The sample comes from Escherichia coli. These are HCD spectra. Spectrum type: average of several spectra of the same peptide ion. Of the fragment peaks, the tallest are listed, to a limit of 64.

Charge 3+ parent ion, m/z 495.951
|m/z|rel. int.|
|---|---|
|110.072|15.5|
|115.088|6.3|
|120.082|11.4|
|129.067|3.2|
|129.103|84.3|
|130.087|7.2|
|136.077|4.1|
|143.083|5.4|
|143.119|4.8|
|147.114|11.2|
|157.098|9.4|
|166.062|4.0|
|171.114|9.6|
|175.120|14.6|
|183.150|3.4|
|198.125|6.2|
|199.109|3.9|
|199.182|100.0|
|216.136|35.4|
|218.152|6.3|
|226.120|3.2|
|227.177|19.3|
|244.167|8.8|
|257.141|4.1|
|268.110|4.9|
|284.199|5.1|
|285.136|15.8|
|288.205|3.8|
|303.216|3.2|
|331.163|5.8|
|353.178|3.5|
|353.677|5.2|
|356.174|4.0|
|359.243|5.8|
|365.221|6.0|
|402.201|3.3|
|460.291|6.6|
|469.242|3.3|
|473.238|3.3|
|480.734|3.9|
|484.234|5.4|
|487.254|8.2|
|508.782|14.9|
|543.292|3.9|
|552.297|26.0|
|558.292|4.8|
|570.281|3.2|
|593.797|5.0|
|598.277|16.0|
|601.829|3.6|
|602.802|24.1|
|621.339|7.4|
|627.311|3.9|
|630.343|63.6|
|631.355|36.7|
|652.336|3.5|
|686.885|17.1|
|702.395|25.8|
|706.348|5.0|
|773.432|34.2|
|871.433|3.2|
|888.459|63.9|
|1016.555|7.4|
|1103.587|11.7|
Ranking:
* IIGVSKDAAGNTALR (firm)
Mods: none
Intensity explained: 75%
Protein: Glycine dehydrogenase (decarboxylating) (gcvP, P33195)
Position in protein: 301-315
Order taken from the database: G10-N11
What each peak is: 115.088 (int. AA-CO), 129.067 (int. AG), 129.103 (int. GV-CO), 143.083 (int. AA), 143.119 (int. IG-CO), 157.098 (int. GV), 171.114 (int. IG), 175.120 (y1), 198.125 (int. SK-H2O), 199.182 (a2), 216.136 (int. SK), 227.177 (b2), 284.199 (b3), 288.205 (y2), 331.163 (int. SKD), 359.243 (y3), 402.201 (int. SKDA), 460.291 (y4), 508.782 (y10++), 543.292 (y11-H2O++), 552.297 (y11++), 601.829 (y12++), 621.339 (y13-H2O++), 630.343 (y13++), 631.355 (y6), 686.885 (y14++), 702.395 (y7), 773.432 (y8), 871.433 (y9-NH3), 888.459 (y9), 1016.555 (y10), 1103.587 (y11)